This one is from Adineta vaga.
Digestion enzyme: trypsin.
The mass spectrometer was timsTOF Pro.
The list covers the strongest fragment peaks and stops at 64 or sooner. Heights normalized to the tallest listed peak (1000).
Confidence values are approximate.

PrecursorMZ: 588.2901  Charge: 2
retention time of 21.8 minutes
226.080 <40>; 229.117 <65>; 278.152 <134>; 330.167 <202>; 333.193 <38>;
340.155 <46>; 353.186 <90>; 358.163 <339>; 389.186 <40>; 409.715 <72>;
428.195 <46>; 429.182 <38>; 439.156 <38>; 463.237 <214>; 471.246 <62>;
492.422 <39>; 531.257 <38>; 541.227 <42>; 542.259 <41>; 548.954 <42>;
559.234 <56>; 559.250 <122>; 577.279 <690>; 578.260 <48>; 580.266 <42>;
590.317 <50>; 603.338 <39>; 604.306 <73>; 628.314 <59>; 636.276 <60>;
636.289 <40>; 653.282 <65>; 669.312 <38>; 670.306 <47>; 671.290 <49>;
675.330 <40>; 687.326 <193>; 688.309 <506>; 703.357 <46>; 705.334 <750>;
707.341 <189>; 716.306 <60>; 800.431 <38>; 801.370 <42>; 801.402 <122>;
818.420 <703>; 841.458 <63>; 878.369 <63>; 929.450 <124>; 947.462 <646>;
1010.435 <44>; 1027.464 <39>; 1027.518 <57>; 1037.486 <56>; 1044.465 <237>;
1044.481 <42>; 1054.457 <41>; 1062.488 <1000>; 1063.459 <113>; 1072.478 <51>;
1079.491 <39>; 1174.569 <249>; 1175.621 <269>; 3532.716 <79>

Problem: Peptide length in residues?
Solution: 10 amino acid residues.

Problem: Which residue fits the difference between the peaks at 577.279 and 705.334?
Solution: Gap: 128.055 | Match: glutamine (Q) | Residue mass: 128.059

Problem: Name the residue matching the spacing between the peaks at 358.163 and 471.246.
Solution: The observed gap, 113.083, agrees with the residue mass of leucine or isoleucine (L/I), 113.084.

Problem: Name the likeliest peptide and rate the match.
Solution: IDEIQNGQMK, 99%

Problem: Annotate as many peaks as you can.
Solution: 1062.488: y9 | 705.334: y6 | 818.420: y7 | 577.279: y5 | 947.462: y8 | 688.309: y6-NH3 | 358.163: b3 | 463.237: y4 | 330.167: a3 | 278.152: y2 | 929.450: y8-H2O | 801.402: y7-NH3 | 409.715: y7²⁺ | 229.117: b2 | 471.246: b4 | 340.155: b3-H2O | 1044.481: y9-H2O | 389.186: y3-NH3

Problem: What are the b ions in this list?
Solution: b2, b3 and b4.

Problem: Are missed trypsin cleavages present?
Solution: It has none.